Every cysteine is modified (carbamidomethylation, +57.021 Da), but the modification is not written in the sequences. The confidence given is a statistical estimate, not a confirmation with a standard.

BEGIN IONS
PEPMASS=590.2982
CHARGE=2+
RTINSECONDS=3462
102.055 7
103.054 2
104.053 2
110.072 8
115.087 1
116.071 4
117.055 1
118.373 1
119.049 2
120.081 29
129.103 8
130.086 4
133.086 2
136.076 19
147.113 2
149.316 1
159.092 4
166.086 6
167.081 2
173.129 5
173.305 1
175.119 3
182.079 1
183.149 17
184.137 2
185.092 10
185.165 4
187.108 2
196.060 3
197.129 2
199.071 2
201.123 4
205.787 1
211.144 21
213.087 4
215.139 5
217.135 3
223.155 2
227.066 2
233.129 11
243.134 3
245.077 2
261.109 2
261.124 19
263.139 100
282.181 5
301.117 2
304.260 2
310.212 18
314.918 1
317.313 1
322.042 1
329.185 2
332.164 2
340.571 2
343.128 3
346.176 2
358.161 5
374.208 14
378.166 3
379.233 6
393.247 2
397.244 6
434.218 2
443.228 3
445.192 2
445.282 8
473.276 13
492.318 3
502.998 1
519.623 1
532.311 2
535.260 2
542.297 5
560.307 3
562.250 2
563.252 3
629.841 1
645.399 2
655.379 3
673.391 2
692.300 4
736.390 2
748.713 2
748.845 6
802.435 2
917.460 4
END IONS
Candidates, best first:
- YPIVSIEDPF, probability 0.99
Modified residues: none; Molecular formula: C57H82N10O17; Share of listed intensity explained: 73%; Backbone bonds with an ion: 8 of 9; Observed mass: 1178.582 Da; Residues whose order the peaks leave open: Y1-P2
Ions assigned: 166.09 = y1+ | 263.14 = y2+ | 378.17 = y3+ | 261.12 = b2+ | 374.21 = b3+ | 473.28 = b4+ | 560.31 = b5+ | 673.39 = b6+ | 802.44 = b7+ | 917.46 = b8+ | 542.30 = b5-H2O+ | 655.38 = b6-H2O+ | 233.13 = a2+ | 445.28 = a4+ | 532.31 = a5+ | 645.40 = a6+ | 173.13 = int SI-CO | 183.15 = int PI-CO | 185.09 = int DP-CO | 187.11 = int VS | 201.12 = int SI | 211.14 = int PI | 213.09 = int DP | 215.14 = int IE-CO | 227.07 = int ED-H2O | 243.13 = int IE | 245.08 = int ED | 310.21 = int PIV | 358.16 = int IED | 397.24 = int PIVS | 445.19 = int SIED | 102.06 = Imm-E | 120.08 = Imm-F | 136.08 = Imm-Y

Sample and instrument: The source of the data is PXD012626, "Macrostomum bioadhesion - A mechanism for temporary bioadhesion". The origin of the sample is Macrostomum lignano. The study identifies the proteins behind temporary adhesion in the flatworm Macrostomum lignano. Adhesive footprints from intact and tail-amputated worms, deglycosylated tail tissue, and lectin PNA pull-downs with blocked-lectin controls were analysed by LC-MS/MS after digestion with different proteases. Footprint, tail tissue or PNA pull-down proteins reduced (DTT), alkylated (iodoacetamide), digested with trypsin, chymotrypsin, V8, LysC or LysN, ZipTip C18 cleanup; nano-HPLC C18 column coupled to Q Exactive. Sample details: strain: DV1. Proteolysis: trypsin. Fragmentation: HCD; instrument: Q Exactive.